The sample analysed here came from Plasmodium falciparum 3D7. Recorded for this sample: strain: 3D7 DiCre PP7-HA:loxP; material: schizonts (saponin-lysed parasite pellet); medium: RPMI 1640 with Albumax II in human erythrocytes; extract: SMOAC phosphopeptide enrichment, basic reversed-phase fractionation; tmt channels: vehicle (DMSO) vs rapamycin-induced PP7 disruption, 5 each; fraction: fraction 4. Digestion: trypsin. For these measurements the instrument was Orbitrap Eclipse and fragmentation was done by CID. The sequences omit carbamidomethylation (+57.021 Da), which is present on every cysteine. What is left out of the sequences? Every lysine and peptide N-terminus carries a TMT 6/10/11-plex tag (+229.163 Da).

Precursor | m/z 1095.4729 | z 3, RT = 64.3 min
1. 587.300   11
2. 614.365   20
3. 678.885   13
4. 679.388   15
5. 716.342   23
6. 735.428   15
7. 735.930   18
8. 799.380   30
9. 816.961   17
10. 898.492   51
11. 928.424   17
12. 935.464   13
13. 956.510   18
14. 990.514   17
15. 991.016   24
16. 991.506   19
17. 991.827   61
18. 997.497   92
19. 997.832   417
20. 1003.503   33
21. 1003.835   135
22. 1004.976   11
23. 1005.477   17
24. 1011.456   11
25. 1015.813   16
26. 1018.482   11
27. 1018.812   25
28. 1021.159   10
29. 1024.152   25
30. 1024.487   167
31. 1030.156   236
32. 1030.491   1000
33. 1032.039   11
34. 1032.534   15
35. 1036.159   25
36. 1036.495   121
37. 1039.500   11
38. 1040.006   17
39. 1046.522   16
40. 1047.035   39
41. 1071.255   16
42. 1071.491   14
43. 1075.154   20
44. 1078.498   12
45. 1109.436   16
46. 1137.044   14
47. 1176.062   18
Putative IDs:
1. NNEET[Phospho]ET[Phospho]S[Phospho]DYYIEHNENKK, very high
PTMs: phosphorylation on T5, phosphorylation on T7 and phosphorylation on S8; Formula: C122[13C]12H208N30[15N]3O56P3; Precursor error: -0.0 ppm; Cleavages seen: 8 of 18; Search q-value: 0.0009; Neutral mass: 3283.397 Da
Ion assignments:
- y(12)-H2O 2+, 1030.491
- y(10) 2+, 898.492
- b(5)-H3PO4, 799.380
- y(12)-H3PO4 2+ M+1, 991.016
- b(4), 716.342
- y(6) 2+, 614.365
- y(8) 2+ M+1, 735.930
- y(9) 2+, 816.961
- y(12) 2+ M+1, 1040.006
- y(12)-H3PO4 2+, 990.514
- b(6)-H3PO4, 928.424
- b(7)-H3PO4, 1109.436
- y(7) 2+ M+1, 679.388
- y(8) 2+, 735.428
- y(7) 2+, 678.885
- b(3), 587.300
- y(12) 2+, 1039.500